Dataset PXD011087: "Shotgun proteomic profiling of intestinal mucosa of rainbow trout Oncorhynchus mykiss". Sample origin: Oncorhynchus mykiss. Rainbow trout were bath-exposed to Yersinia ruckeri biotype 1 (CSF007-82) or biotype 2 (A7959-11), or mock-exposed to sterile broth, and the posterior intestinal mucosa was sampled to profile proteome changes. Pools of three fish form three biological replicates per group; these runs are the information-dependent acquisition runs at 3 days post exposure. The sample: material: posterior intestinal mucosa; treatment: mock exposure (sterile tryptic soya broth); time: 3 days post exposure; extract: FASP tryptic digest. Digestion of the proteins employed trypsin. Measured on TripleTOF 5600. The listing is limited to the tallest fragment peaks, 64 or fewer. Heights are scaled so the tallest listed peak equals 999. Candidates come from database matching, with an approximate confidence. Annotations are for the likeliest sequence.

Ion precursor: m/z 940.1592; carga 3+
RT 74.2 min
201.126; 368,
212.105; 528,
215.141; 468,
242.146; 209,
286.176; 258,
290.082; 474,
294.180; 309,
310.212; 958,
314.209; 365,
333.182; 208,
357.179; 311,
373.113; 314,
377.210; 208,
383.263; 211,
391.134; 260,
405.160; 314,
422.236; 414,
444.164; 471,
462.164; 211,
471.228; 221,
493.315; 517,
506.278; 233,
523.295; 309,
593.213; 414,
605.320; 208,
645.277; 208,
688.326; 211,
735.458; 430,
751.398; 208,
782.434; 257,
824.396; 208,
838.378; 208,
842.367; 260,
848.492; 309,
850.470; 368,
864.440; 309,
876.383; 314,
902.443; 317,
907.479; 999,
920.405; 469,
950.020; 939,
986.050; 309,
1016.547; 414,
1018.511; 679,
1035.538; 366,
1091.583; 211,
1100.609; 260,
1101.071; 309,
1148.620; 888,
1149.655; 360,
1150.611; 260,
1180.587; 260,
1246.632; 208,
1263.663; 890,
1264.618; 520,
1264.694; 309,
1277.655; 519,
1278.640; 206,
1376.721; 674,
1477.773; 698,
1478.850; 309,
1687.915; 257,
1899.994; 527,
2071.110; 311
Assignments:
y(4)	493.315
y(7)	850.470
y(8)	907.479
y(9)	1035.538
y(10)	1148.620
y(11)	1263.663
y(12)	1376.721
y(13)	1477.773
y(15)	1687.915
y(17)++	950.020
y(19)	2071.110
y(21)++	1180.587
b(2)	215.141
b(8)	920.405
y(5)-NH3	605.320
y(9)-NH3	1018.511
y(11)-NH3	1246.632
y(20)-H2O++	1091.583
b(3)-H2O	310.212
internal LQ	242.146
internal LMC[Carbamidomethyl]	405.160
internal PNPL	422.236
internal C[Carbamidomethyl]ETA	462.164
Candidate sequences:
* LTLMC[Carbamidomethyl]ETAPNPLTLDLQGDLEAFKK (confidence 90%)
Modifications: carbamidomethylation on C5 | Monoisotopic mass: 2817.4293 Da | Mass error: +9.4 ppm | Cleavages seen: 13 of 24 | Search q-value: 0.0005 | Observed mass: 2817.456 Da | Order not shown by the fragments: L1-T2, L3-M4, C5-E6, T7-A8, P9-N10, P11-L12, D19-E21, A22-K25